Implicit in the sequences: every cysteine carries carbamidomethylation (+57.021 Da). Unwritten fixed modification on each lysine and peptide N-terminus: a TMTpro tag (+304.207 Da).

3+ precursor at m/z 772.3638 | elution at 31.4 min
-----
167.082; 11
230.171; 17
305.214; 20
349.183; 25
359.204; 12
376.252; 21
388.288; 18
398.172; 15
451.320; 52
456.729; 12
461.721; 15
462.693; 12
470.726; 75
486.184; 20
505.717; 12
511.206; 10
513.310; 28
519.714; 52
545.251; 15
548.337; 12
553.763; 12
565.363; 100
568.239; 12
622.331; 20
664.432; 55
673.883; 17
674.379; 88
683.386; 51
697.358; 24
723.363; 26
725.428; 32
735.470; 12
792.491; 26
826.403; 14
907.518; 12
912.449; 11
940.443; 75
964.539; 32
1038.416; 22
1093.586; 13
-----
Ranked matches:
- AHS(ph)DENPSEGDGAVNK (0.99)
PTMs: phosphorylation on S3
Chemical formula: C80[13C]14H150N23[15N]4O38P
Calculated monoisotopic mass: 2314.0724 Da
Intensity explained: 67%
Backbone bonds with an ion: 14 of 15
Taxon: Homo sapiens
Observed mass: 2314.070 Da
Termini: one end was not made by the enzyme
Stretches of unproven order: S3-D4
Assignments:
451.320 → y1
565.363 → y2
664.432 → y3
735.470 → y4
792.491 → y5
907.518 → y6
964.539 → y7
1093.586 → y8
376.252 → b1
513.310 → b2
398.172 → b4 2+
462.693 → b5 2+
1038.416 → b6
519.714 → b6 2+
568.239 → b7 2+
548.337 → y2-NH3
697.358 → b4-H3PO4
349.183 → b4-H3PO4 2+
826.403 → b5-H3PO4
940.443 → b6-H3PO4
470.726 → b6-H3PO4 2+
511.206 → b6-NH3 2+
486.184 → internal PSEGD
305.214 → intact tag

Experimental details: The sample was sourced from Homo sapiens. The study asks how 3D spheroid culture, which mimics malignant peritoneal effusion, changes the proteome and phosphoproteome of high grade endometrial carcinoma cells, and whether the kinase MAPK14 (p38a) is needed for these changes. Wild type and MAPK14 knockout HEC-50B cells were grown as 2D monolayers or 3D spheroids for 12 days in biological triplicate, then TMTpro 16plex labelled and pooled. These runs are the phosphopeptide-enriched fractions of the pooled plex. The sample: strain: HEC-50B; material: cells; time: 12 days culture; extract: phosphopeptides (Fe-NTA enrichment); mixed conditions: wild type and MAPK14 knockout, 2D monolayer and 3D spheroid; fraction: 4. The protease here was trypsin. Spectra from Orbitrap Exploris 480, fragmentation method HCD.